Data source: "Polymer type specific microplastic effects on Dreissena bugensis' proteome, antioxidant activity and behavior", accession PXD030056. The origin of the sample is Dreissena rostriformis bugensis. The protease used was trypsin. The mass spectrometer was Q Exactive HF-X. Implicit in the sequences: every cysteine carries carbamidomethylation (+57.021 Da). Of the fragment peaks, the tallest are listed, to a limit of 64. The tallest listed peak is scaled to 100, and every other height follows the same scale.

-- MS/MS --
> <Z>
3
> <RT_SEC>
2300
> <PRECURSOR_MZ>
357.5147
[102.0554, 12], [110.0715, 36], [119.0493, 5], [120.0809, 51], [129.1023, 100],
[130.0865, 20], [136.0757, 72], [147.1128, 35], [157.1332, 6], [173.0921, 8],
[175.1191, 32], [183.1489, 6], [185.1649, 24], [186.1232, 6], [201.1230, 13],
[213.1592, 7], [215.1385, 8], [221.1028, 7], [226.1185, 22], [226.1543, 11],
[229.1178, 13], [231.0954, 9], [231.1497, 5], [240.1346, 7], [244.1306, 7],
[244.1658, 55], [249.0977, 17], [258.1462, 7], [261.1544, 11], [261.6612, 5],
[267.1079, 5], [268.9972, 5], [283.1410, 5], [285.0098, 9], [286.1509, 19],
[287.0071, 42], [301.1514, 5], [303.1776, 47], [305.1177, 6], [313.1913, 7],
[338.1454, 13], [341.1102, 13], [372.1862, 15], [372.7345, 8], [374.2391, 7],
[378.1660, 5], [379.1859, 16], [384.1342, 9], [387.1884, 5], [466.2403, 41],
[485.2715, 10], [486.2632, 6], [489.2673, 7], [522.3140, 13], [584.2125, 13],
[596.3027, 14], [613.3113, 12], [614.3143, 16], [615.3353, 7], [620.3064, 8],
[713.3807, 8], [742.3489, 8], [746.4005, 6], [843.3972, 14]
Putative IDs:
- IAEHMDINK, near certain
Calculated monoisotopic mass: 1069.5226 Da | Matched intensity: 28% | Bonds covered: 6 of 8 | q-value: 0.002 | Observed mass: 1069.522 Da
Interpreted peaks: [(102.06, "immonium E"), (110.07, "immonium H"), (129.10, "y1-H2O"), (130.09, "y1-NH3"), (147.11, "y1"), (157.13, "a2"), (226.12, "b4²⁺"), (244.13, "y2-NH3"), (261.15, "y2"), (374.24, "y3"), (379.19, "y6²⁺"), (489.27, "y4"), (620.31, "y5")]